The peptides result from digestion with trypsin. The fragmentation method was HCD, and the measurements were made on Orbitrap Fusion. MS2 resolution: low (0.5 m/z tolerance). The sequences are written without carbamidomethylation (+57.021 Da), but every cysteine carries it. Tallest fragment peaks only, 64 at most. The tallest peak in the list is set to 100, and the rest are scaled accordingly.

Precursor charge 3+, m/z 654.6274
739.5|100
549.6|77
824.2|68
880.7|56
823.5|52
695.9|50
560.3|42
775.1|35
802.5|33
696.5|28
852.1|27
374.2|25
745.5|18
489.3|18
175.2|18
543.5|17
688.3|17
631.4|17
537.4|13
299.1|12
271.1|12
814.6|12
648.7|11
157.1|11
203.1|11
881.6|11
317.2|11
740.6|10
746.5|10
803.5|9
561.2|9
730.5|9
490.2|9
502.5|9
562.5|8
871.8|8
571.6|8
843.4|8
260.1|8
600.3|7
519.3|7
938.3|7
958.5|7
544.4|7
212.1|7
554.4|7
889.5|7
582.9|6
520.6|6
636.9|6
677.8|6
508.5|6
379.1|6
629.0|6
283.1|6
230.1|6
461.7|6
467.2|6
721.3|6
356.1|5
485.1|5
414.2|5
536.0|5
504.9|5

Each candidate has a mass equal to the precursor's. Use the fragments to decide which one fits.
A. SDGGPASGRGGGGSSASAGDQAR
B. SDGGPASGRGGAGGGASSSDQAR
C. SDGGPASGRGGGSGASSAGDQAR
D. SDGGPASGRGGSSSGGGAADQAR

(D)

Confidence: 99%
Peak identities: [(157.1, "y1-H2O"), (175.2, "y1"), (203.1, "b2"), (260.1, "b3"), (299.1, "b4-H2O"), (317.2, "b4"), (374.2, "y3"), (414.2, "b5"), (467.2, "b6-H2O"), (489.3, "y4"), (537.4, "b13²⁺"), (549.6, "y19³⁺"), (560.3, "y5"), (561.2, "y5 M+1"), (600.3, "b15-H2O²⁺"), (631.4, "y6"), (648.7, "parent-H2O³⁺"), (688.3, "y7"), (695.9, "y16²⁺"), (730.5, "y17-H2O²⁺"), (739.5, "y17²⁺"), (745.5, "y8"), (746.5, "y8 M+1"), (775.1, "y18²⁺"), (802.5, "y9"), (803.5, "y9 M+1"), (814.6, "y19-H2O²⁺"), (823.5, "y19²⁺"), (852.1, "y20²⁺"), (880.7, "y21²⁺"), (889.5, "y10")]